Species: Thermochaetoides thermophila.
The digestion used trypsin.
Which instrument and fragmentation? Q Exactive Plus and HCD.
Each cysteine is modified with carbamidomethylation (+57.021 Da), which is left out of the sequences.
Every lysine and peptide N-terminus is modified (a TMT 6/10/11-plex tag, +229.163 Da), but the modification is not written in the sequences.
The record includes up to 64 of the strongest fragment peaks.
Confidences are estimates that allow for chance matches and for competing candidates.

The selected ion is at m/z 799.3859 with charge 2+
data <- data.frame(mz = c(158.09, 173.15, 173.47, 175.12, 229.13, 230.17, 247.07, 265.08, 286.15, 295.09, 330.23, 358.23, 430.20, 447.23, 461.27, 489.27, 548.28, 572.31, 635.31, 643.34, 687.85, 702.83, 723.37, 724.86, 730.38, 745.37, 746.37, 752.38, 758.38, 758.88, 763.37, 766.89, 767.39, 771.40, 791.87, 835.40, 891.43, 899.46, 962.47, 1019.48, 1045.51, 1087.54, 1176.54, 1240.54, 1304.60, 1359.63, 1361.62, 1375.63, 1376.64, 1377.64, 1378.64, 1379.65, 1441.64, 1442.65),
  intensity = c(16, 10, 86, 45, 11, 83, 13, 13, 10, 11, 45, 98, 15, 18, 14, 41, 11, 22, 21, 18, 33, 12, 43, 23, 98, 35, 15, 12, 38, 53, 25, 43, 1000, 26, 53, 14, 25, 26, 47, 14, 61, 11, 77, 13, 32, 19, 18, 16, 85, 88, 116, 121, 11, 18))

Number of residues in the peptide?
13 amino acid residues.

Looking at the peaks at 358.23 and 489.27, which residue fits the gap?
A gap of 131.04 fits methionine (M), residue mass 131.04.

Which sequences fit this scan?
QMM(ox)AQQSTGSGAR (confidence 98%)

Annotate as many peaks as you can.
- y1-NH3+, 158.09
- y1+, 175.12
- y2-NH3+, 229.13
- tag ion, 230.17
- y3-NH3+, 286.15
- a1+, 330.23
- b1+, 358.23
- y5-NH3+, 430.20
- y5+, 447.23
- a2+, 461.27
- b2+, 489.27
- y6+, 548.28
- b3-CH4SO+, 572.31
- y7+, 635.31
- b4-CH4SO+, 643.34
- y8+, 763.37
- precursor-CH4SO++, 767.39
- b5-CH4SO+, 771.40
- b5+, 835.40
- y9+, 891.43
- b6-CH4SO+, 899.46
- y10+, 962.47
- y11-CH4SO+, 1045.51
- b8-CH4SO+, 1087.54
- y12-CH4SO+, 1176.54
- y12+, 1240.54